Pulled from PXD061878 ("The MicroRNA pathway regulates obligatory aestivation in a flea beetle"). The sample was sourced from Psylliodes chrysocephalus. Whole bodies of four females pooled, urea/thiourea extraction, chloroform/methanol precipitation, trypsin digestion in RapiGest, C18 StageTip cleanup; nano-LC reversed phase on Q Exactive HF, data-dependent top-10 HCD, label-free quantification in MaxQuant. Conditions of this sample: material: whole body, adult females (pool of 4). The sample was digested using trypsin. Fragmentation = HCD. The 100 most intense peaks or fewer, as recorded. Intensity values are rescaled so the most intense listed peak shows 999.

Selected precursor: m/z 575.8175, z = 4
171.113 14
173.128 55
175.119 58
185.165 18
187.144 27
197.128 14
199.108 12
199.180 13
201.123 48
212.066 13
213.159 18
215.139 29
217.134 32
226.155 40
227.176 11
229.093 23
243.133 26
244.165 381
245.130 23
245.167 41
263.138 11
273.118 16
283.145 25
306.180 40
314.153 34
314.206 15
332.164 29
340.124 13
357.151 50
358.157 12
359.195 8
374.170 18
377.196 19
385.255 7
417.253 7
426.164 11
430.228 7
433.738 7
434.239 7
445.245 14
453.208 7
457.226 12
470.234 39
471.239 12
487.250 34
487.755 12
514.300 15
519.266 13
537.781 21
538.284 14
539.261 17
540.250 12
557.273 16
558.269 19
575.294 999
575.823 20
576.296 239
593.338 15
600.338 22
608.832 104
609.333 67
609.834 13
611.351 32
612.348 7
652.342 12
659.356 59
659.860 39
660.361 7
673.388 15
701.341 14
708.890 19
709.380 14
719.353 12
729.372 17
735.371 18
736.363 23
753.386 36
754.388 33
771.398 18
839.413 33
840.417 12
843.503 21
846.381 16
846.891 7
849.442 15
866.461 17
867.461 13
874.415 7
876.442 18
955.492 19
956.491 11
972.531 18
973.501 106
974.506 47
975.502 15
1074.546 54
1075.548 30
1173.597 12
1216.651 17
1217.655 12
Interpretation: NNQISLTLVTPFEGLSVKDPK, probability 0.99
PTMs: none; Chemical formula: C103H170N26O33; Calculated monoisotopic mass: 2299.2424 Da; Intensity explained: 39%; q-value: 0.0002; Protein match: Apolipophorin (PSYICH_LOCUS3168, A0A9P0CET2); Residues: 3216-3236; Neutral mass: 2299.241 Da; Residues whose order the peaks leave open: L6-T7, P11-F12, G14-L15, S16-K18, P20-K21
Marked peaks: 244.165 y2 | 359.195 y3 | 673.388 y6 | 843.503 y8 | 972.531 y9 | 1216.651 y11 | 608.832 y11²⁺ | 659.356 y12²⁺ | 708.890 y13²⁺ | 229.093 b2 | 357.151 b3 | 470.234 b4 | 557.273 b5 | 771.398 b7 | 226.155 y2-H2O | 212.066 b2-NH3 | 340.124 b3-NH3 | 453.208 b4-NH3 | 539.261 b5-H2O | 652.342 b6-H2O | 753.386 b7-H2O | 171.113 int. GL | 173.128 int. IS-CO | 185.165 int. LV-CO | 187.144 int. LT-CO | 197.128 int. LT-H2O | 199.108 int. TP | 201.123 int. IS | 213.159 int. LV | 215.139 int. LT | 217.134 int. PF-CO | 245.130 int. PF | 314.206 int. ISL | 374.170 int. PFE | 430.228 int. SVKD | 445.245 int. VTPF | 245.167 y2 M+1 | 358.157 b3 M+1 | 471.239 b4 M+1 | 609.333 y11²⁺ M+1 | 609.834 y11²⁺ M+2 | 659.860 y12²⁺ M+1 | 660.361 y12²⁺ M+2 | 754.388 b7-H2O M+1 | 1217.655 y11 M+1